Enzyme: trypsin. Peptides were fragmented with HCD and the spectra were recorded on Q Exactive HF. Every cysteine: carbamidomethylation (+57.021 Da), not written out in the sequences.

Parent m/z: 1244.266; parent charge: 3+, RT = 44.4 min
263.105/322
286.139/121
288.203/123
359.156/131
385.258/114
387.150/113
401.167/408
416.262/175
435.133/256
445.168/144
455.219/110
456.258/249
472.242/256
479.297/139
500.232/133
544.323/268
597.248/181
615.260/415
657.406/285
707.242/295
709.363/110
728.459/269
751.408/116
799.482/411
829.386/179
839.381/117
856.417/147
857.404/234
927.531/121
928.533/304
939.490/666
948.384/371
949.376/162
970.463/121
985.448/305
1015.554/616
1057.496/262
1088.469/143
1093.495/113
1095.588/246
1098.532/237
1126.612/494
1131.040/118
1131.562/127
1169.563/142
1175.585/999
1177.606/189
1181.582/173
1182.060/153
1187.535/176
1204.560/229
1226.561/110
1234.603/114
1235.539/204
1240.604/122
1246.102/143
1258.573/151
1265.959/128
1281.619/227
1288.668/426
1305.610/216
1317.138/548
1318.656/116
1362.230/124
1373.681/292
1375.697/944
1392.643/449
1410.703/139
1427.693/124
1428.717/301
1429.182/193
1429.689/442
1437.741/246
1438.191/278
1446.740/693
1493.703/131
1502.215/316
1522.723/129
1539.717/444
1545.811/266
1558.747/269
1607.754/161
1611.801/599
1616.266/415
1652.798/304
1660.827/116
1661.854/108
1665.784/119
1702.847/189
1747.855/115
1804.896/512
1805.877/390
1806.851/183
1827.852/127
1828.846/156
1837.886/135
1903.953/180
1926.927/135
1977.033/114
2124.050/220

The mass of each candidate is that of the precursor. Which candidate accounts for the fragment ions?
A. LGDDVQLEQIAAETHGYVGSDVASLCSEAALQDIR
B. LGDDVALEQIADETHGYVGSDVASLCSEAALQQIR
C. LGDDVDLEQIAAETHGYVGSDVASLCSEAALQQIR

Pick C, LGDDVDLEQIAAETHGYVGSDVASLCSEAALQQIR. b and y ions matched to peaks: 7 for A, 30 for B and 39 for C.

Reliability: confident, 99%
Annotated peaks: 286.139 [b3]; 288.203 [y2]; 359.156 [int(VGSD)]; 387.150 [int(GDDV)]; 401.167 [b4]; 416.262 [y3]; 456.258 [y8-NH3 2+]; 472.242 [a5]; 500.232 [b5]; 544.323 [y4]; 597.248 [b6-H2O]; 615.260 [b6]; 657.406 [y5]; 799.482 [y7]; 839.381 [b8-H2O]; 857.404 [b8]; 928.533 [y8]; 985.448 [b9]; 1015.554 [y9]; 1093.495 [b21 2+]; 1098.532 [b10]; 1131.040 [y21 2+]; 1169.563 [b11]; 1175.585 [y10]; 1181.582 [y22 2+]; 1240.604 [b12]; 1246.102 [y23 2+]; 1281.619 [y24 2+]; 1288.668 [y11]; 1317.138 [y25 2+]; 1373.681 [y26 2+]; 1375.697 [y12]; 1428.717 [y13-H2O]; 1429.182 [y27-NH3 2+]; 1429.689 [y13-NH3]; 1446.740 [y13]; 1493.703 [y28-NH3 2+]; 1502.215 [y28 2+]; 1545.811 [y14]; 1558.747 [y29 2+]; 1607.754 [b15]; 1616.266 [y30 2+]; 1660.827 [y15]; 1747.855 [y16]; 1804.896 [y17]; 1827.852 [b17]; 1828.846 [b17 13C]; 1903.953 [y18]; 1926.927 [b18]; 2124.050 [y20]